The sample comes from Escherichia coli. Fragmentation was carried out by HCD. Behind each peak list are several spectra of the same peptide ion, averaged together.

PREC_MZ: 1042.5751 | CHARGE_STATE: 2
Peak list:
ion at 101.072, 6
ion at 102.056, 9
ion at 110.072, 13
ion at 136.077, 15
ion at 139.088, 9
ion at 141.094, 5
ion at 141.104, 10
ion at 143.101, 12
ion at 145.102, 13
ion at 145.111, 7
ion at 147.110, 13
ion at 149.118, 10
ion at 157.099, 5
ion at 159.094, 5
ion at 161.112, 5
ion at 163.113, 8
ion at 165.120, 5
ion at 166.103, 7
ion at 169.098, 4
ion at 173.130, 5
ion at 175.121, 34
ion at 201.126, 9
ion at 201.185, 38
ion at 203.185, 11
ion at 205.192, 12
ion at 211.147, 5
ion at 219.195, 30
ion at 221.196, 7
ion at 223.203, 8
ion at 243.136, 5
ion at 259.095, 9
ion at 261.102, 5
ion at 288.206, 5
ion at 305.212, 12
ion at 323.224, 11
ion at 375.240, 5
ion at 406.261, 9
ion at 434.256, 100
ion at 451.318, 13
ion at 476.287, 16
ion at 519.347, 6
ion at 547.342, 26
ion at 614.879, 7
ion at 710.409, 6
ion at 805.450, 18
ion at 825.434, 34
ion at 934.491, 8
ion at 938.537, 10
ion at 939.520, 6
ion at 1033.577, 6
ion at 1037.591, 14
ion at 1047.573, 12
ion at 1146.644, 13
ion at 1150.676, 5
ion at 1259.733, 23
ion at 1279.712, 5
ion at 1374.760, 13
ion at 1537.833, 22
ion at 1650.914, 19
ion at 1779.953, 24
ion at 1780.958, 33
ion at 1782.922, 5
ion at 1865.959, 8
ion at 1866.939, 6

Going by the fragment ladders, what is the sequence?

Given a precursor m/z of 1042.5751 and a charge of 2+, the neutral mass equals 2083.136 Da.

In the y series, reading runs from the C-terminus and begins at water plus a proton (19.018):
y1 175.121: +156.103 = R
y2 288.206: +113.085 = L/I
y3 375.240: +87.034 = S
y4 476.287: +101.047 = T
y(n) 805.450: +329.163 = a stretch of undetermined residues
y(n) 934.491: +129.041 = E
y(n) 1047.573: +113.082 = L/I
y(n) 1146.644: +99.071 = V
y(n) 1259.733: +113.089 = L/I
y(n) 1374.760: +115.027 = D
y(n) 1537.833: +163.073 = Y
y(n) 1650.914: +113.081 = L/I
From the last y ion up to MH+: 433.23 = E with the terminal +304.21

Stepping through the b ions from the N-terminus, beginning from a proton (1.007):
b1 434.256: +433.249 = E with the terminal +304.21
b2 547.342: +113.086 = L/I
b3 710.409: +163.067 = Y
b4 825.434: +115.025 = D
b6 1037.591: +212.157 = maybe L/I + V; order not shown
b7 1150.676: +113.085 = L/I
b8 1279.712: +129.036 = E

The steps fix [iTRAQ8plex]-ELYDLVLE[gap 329.163]TSLR, where a mass stands for residues that they leave open. Mass does not tell L from I, so L stands for either.

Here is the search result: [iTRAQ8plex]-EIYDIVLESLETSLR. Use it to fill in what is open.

Gap 329.163 -> SLE (329.159)
Whole peptide: calculated 2083.136 Da, measured 2083.136.

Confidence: secure, 99%
Fragment annotation:
102.056  imm. E
136.077  imm. Y
173.130  internal SL-CO
175.121  y1
201.126  internal SL
243.136  internal LE
288.206  y2
305.212  cleaved tag
375.240  y3
406.261  a1
434.256  b1
476.287  y4
519.347  a2
547.342  b2
710.409  b3
805.450  y7
825.434  b4
934.491  y8
1033.577  parent-H2O 2+
1037.591  b6
1047.573  y9
1146.644  y10
1150.676  b7
1259.733  y11
1279.712  b8
1374.760  y12
1537.833  y13
1650.914  y14